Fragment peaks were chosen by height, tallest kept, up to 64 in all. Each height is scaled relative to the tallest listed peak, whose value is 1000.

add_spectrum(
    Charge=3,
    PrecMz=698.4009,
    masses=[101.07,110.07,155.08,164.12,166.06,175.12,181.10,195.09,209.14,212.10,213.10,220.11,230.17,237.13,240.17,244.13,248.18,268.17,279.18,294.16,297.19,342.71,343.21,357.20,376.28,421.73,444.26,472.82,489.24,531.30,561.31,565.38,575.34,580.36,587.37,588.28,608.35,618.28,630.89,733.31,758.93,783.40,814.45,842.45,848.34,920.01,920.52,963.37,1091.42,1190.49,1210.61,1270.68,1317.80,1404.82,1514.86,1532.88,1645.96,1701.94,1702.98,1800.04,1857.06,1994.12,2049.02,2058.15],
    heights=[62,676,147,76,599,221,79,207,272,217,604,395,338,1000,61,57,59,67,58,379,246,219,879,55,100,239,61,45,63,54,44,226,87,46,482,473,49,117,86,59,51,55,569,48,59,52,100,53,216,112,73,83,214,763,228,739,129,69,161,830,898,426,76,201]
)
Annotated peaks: [(376.28, "y1 +K[+229.1629]"), (587.37, "y3 +PN"), (472.82, "y4++ +K[+229.1629]"), (580.36, "y6++ +TN"), (630.89, "y7++ +T"), (1317.80, "y8 +G"), (1404.82, "y9 +S"), (1532.88, "y10 +Q"), (1645.96, "y11 +I"), (1702.98, "y12 +G"), (1800.04, "y13 +P"), (1857.06, "y14 +G"), (1994.12, "y15 +H"), (237.13, "b2 +VH"), (294.16, "b3 +G"), (561.31, "b6 +PGI"), (1514.86, "y10-H2O"), (920.52, "y14-NH3++"), (209.14, "a2"), (155.08, "int. GP"), (195.09, "int. HG"), (212.10, "int. PN"), (268.17, "int. PGI"), (101.07, "imm(Q)"), (110.07, "imm(H)"), (230.17, "cleaved tag")]
Candidate peptides:
  VHGPGIQSGTTNK[+229.1629]PNK[+229.1629], 99%
Molecular formula: C85[13C]8H155N25[15N]2O27
Share of listed intensity explained: 56%
Bonds covered: 13 of 15
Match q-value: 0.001
Order not shown by the fragments: T11-N12, P14-N15

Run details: Sample source (organism): Homo sapiens. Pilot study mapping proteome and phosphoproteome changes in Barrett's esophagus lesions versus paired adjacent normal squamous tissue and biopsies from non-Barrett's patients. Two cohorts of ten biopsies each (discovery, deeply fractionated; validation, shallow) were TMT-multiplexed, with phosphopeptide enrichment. Conditions of this sample: material: esophageal biopsy; multiplexed: Barrett's esophagus, paired adjacent normal and non-Barrett's control biopsies. The protease used was trypsin. Analysis was carried out on Q Exactive HF-X. Note that fragments of known charge are reported as if singly charged.